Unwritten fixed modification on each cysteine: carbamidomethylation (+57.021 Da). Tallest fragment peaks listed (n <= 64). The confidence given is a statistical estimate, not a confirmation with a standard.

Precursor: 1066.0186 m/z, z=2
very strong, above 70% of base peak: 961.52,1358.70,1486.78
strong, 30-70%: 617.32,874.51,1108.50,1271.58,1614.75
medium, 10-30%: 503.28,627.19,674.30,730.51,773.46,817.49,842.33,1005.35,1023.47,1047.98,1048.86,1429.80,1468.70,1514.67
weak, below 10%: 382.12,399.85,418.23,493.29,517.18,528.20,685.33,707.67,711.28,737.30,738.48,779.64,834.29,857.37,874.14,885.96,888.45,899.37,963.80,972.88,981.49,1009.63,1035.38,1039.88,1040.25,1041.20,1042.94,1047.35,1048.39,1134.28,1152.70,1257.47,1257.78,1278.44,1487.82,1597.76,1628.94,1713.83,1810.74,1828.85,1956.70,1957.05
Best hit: VSSSGVQGASYFSGSINSIQR
P(correct): 99%
Modified residues: none | Intensity explained: 78% | Protein: Photosynthesis system II assembly factor Ycf48/Hcf136-like domain-containing protein (AB1Y20_020750, A0AB34K0B2) | Organism: Prymnesium parvum | Neutral mass: 2130.023 Da | Order not shown by the fragments: V1-S4, S18-I19
Assignments: b5 = 418.23 | y4 = 503.28 | b6 = 517.18 | y5 = 617.32 | b7-H2O or y11-H2O²⁺ = 627.19 | a8 = 674.30 | b8-NH3 = 685.33 | y6 = 730.51 | b9 = 773.46 | y7 = 817.49 | b10-H2O = 842.33 | y16²⁺ or y8-NH3 = 857.37 | y8 = 874.51 | y17²⁺ = 885.96 | y9 = 961.52 | b11-H2O = 1005.35 | b11 = 1023.47 | y10 = 1108.50 | b13 = 1257.47 | y11 = 1271.58 | y12 = 1358.70 | y13 = 1429.80 | y14-H2O = 1468.70 | y14 = 1486.78 | y14 isotope = 1487.82 | b16 = 1514.67 | y15-NH3 = 1597.76 | y15 = 1614.75 | b17 = 1628.94 | y16 = 1713.83 | b19-H2O = 1810.74 | b19 = 1828.85 | b20 = 1957.05

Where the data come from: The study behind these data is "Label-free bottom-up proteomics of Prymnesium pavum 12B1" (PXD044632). The sample was sourced from Prymnesium parvum. Conditions of this sample: strain: 12B1; material: lyophilized cell pellet; extract: tryptic peptides (urea/SDS lysate). The proteins underwent trypsin digestion. Fragmentation by CID; spectra measured on Orbitrap Fusion. Fragments were measured at unit resolution, so match them within 0.5 m/z.